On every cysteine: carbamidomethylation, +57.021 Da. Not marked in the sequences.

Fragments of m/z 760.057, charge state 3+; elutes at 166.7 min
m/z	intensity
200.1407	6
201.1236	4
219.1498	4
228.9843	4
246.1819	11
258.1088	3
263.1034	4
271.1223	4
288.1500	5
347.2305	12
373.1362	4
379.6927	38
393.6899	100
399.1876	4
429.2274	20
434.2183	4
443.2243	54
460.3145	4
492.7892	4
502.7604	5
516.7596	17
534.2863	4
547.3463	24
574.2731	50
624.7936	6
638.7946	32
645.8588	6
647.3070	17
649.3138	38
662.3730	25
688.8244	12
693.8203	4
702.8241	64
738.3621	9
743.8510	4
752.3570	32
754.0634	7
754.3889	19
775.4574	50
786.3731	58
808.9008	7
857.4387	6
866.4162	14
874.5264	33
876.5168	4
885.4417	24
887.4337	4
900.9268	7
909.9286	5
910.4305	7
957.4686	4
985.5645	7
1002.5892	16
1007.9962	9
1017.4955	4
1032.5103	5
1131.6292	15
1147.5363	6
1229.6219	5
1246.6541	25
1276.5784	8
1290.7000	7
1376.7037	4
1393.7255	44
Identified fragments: int(SL) at 201.1236, y2 at 246.1819, int(EQ) at 258.1088, int(FD) at 263.1034, b2-NH3 at 271.1223, b2 at 288.1500, y3 at 347.2305, int(DEQ) at 373.1362, b6^2 at 393.6899, b7-H2O^2 at 434.2183, b7^2 at 443.2243, y4 at 460.3145, y9-H2O^2 at 492.7892, b8^2 at 516.7596, b4 at 534.2863, y5 at 547.3463, b9^2 at 574.2731, b10^2 at 638.7946, b5 at 649.3138, y6 at 662.3730, b11-H2O^2 at 693.8203, b11^2 at 702.8241, b12-NH3^2 at 743.8510, b12^2 at 752.3570, precursor-NH3^3 at 754.3889, y7 at 775.4574, b6 at 786.3731, b13^2 at 808.9008, b14^2 at 866.4162, y8 at 874.5264, b7 at 885.4417, b15-H2O^2 at 900.9268, b15^2 at 909.9286, b15^2 isotope at 910.4305, b16-H2O^2 at 957.4686, y9-NH3 at 985.5645, y9 at 1002.5892, b17-H2O^2 at 1007.9962, b8 at 1032.5103, y10 at 1131.6292, b9 at 1147.5363, y11-NH3 at 1229.6219, y11 at 1246.6541, b10 at 1276.5784, y12-NH3 at 1376.7037, y12 at 1393.7255
Peptide: MRFVDHVFDEQVIDSLTVK
Assignment confidence: 0.99
Close rivals: none found
Modified residues: none
Elemental formula: C102H160N26O31S
Theoretical neutral mass: 2277.1464 Da
Intensity explained: 84%
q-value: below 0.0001
From protein: Dolichyl-diphosphooligosaccharide--protein glycosyltransferase subunit 1 (Rpn1, Q91YQ5)
Position in protein: 354-372
Neutral mass: 2277.149 Da
Stretches of unproven order: M1-R2, F3-V4, V18-K19

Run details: Sample from Mus musculus. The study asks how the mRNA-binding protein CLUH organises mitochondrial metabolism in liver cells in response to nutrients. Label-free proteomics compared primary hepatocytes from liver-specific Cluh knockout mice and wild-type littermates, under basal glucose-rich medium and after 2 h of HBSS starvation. The sample: material: primary hepatocytes; genotype: liver-specific Cluh knockout. Peptides were generated by digestion with trypsin. Mass spectrometer: Q Exactive. Fragmentation method: HCD.